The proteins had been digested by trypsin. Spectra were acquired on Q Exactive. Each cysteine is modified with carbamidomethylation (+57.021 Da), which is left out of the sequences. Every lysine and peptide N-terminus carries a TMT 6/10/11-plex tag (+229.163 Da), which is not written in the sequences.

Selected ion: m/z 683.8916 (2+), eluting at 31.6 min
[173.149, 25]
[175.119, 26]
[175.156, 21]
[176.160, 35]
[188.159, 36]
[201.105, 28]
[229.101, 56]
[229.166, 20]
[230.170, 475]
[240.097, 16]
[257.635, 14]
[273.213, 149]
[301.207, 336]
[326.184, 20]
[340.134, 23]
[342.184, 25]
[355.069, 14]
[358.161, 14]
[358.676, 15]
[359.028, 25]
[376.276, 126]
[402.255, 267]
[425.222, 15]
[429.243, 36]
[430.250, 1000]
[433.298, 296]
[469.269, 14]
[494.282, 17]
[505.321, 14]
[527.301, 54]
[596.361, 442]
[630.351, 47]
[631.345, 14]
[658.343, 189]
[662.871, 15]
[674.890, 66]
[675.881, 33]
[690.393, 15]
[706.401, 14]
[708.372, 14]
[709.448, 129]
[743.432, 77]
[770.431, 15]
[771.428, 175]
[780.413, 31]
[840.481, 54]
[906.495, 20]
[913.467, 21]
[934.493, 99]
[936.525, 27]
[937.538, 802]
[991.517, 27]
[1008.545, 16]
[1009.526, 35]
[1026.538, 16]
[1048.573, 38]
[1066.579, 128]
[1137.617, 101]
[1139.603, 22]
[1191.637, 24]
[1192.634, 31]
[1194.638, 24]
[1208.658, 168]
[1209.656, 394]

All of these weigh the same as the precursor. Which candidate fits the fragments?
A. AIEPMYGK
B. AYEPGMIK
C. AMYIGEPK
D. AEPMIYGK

D
b and y ions matched to peaks: 8 for A, 4 for B, 4 for C and 15 for D.

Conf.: 0.99
Labelled peaks: b2 at 430.250; y6 at 937.538; intact tag at 230.170; y3 at 596.361; b1 at 301.207; y2 at 433.298; a2 at 402.255; b4 at 658.343; b5 at 771.428; a1 at 273.213; y4 at 709.448; y7 at 1066.579; y1 at 376.276; b6 at 934.493; a5 at 743.432; precursor-H2O^2+ at 674.890; internal-PM at 229.101; y5 at 840.481; b3 at 527.301; a4 at 630.351; y7-H2O at 1048.573; internal-PM-CO at 201.105; b7 at 991.517; internal-PMI at 342.184; a6 at 906.495; y6^2+ at 469.269